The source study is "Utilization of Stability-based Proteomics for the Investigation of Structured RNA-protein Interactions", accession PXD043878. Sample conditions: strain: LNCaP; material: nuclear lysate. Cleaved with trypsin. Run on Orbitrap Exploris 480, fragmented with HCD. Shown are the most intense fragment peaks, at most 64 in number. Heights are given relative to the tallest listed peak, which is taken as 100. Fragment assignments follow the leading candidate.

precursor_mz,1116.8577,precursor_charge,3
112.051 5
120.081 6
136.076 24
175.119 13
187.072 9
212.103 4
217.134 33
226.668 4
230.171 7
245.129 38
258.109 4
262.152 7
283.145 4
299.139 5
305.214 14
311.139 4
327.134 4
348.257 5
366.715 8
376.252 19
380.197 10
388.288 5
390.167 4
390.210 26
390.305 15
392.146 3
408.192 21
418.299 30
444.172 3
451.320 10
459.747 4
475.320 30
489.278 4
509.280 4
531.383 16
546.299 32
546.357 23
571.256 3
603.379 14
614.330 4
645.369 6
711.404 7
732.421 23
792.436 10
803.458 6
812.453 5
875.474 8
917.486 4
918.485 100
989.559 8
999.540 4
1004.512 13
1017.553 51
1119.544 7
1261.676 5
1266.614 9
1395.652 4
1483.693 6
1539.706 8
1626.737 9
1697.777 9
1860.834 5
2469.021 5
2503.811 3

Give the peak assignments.
175.119: y1
262.152: y2
390.210: y4
489.278: y5
546.299: y6
645.369: y7
792.436: y8
376.252: b1
475.320: b2
546.357: b3
603.379: b4
732.421: b5
803.458: b6
918.485: b7
1017.553: b8
1261.676: b10
875.474: y9-CH4SO
1004.512: y10-CH4SO
1119.544: y11-CH4SO
1266.614: y12-CH4SO
1395.652: y13-CH4SO
1539.706: y15-CH4SO
1626.737: y16-CH4SO
1697.777: y17-CH4SO
1860.834: y18-CH4SO
999.540: b8-H2O
348.257: a1
989.559: a8
187.072: internal GE
217.134: internal PF-CO
245.129: internal PF
258.109: internal AGE
283.145: internal FY-CO
299.139: internal YY-CO
311.139: internal FY
327.134: internal YY
392.146: internal EFD
408.192: internal PFY
571.256: internal PFYY
120.081: F immonium
136.076: Y immonium
305.214: intact tag

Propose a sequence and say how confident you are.
[+304.2071]-AVAGEADVPFYYASGSEFDEM[+15.9949]FVGVGASR (prob. 0.99)

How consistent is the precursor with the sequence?
m/z calculated: 1116.8612. Resulting error: -3.1 ppm.